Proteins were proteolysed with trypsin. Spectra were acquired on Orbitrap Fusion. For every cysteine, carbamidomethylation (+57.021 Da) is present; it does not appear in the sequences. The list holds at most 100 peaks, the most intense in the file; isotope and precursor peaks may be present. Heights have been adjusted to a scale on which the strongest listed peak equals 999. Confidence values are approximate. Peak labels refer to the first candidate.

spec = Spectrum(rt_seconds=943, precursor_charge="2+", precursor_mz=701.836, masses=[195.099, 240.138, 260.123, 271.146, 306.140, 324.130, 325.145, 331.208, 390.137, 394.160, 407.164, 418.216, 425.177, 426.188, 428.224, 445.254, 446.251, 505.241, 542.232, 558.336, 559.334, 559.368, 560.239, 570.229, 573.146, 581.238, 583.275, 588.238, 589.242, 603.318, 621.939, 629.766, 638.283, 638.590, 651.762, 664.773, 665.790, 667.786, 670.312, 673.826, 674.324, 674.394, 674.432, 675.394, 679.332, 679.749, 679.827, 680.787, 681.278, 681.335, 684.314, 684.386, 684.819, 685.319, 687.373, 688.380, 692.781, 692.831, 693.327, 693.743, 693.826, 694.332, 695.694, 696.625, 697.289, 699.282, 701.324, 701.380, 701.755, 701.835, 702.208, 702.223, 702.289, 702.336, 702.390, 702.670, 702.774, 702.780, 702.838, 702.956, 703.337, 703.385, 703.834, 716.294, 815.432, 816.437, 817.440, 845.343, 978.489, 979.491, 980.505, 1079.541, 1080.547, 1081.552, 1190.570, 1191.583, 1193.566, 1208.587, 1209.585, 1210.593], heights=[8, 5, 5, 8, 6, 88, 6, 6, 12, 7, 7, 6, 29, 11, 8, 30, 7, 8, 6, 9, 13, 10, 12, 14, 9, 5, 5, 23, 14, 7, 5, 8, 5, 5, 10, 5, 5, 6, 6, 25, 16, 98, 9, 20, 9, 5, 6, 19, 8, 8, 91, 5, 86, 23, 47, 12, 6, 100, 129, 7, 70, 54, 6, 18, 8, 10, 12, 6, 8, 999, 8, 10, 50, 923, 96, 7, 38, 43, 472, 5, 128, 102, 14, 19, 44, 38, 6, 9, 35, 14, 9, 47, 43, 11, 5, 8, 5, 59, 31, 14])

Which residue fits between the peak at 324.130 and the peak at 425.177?
Delta = 101.047; match: threonine (T) (residue mass 101.048).

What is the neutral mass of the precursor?
1401.657 Da, found by subtracting 1.00728 from the m/z and multiplying the difference by 2.

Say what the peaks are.
324.130 (b3), 331.208 (y3), 394.160 (internal-ETY), 407.164 (b4-H2O), 425.177 (b4), 428.224 (y4-NH3), 445.254 (y4), 558.336 (y5), 570.229 (b5-H2O), 588.238 (b5), 589.242 (b5 13C), 687.373 (y6), 688.380 (y6 13C), 692.831 (p-H2O 2+), 693.327 (p-NH3 2+), 693.826 (p-NH3 2+ 13C), 694.332 (p-NH3 2+ 13C2), 699.282 (b6-NH3), 701.835 (p 2+), 716.294 (b6), 815.432 (y7), 816.437 (y7 13C), 817.440 (y7 13C2), 845.343 (b7), 978.489 (y8), 979.491 (y8 13C), 1079.541 (y9), 1080.547 (y9 13C), 1081.552 (y9 13C2), 1190.570 (y10-H2O), 1208.587 (y10), 1209.585 (y10 13C), 1210.593 (y10 13C2)

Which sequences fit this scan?
  GHETYQEINGVR	almost certain

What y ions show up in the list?
y3, y4, y5, y6, y7, y8, y9 and y10.

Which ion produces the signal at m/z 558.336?
The signal at m/z 558.336 is annotated y5: the last 5 residues (INGVR), charge 1+.